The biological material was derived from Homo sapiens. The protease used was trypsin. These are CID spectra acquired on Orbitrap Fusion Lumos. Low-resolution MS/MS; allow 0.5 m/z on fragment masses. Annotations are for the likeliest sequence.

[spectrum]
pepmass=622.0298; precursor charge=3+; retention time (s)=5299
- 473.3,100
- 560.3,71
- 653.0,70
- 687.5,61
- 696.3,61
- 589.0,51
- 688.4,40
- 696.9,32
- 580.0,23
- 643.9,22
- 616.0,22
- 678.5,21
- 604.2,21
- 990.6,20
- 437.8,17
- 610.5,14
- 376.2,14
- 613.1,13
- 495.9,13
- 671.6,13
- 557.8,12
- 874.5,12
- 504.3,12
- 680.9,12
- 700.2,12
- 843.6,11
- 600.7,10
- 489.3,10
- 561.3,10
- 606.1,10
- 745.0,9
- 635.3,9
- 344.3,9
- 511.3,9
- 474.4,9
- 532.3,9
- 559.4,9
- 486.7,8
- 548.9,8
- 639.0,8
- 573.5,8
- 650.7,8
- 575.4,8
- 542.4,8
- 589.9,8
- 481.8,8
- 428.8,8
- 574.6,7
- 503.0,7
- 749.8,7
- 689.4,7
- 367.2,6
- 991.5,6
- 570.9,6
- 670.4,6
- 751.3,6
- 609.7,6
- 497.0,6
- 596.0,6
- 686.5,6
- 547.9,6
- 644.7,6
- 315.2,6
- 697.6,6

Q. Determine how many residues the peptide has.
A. Number of residues: 12.

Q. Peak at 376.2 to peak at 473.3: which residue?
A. The spacing comes out at 97.1. That corresponds to proline (P), residue mass 97.1.

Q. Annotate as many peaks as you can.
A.
376.2  y1
473.3  y2
560.3  y3
688.4  y4
874.5  y5
437.8  y5(2+)
511.3  y6(2+)
697.6  y10(2+)
843.6  b6
990.6  b7
495.9  b7(2+)
589.0  b8(2+)
653.0  b9(2+)
696.3  b10(2+)
745.0  b11(2+)
542.4  y3-H2O
670.4  y4-H2O
486.7  b7-H2O(2+)
580.0  b8-H2O(2+)
643.9  b9-H2O(2+)
687.5  b10-H2O(2+)
616.0  precursor-H2O(3+)
474.4  y2 iso1
561.3  y3 iso1
689.4  y4 iso1
991.5  b7 iso1

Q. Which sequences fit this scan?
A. LK[TMT6plex]DGSLFWQSPK[TMT6plex] (near certain)

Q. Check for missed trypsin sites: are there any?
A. 1; cleavage was missed after K2.

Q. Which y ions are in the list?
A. y1, y2, y3, y4, y5, y6 and y10.